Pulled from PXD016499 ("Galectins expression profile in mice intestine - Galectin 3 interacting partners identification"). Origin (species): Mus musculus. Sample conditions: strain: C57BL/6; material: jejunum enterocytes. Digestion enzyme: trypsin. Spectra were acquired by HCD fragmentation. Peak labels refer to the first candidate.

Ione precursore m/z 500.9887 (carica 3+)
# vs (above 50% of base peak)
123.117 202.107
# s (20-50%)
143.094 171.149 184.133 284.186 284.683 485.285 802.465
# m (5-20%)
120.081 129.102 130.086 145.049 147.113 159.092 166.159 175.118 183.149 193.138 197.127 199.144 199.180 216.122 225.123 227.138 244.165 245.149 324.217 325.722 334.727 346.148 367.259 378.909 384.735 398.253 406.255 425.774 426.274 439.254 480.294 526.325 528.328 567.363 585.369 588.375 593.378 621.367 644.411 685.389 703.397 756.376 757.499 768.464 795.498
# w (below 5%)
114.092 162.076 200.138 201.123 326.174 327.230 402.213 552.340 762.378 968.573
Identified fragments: 147.113: y1, 244.165: y2, 795.498: y7, 398.253: y7^2+, 593.378: b5, 129.102: y1-H2O, 130.086: y1-NH3, 227.138: y2-NH3, 199.180: a2
Ranked matches:
* IIKTHLPIDLLPK 90%
Modified residues: none
Molecular formula: C72H125N17O17
Precursor mass error: +0.2 ppm
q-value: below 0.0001
From protein: Sulfotransferase 1B1 (Sult1b1, Q9QWG7)
Residues: 105-117
Precursor neutral mass: 1499.944 Da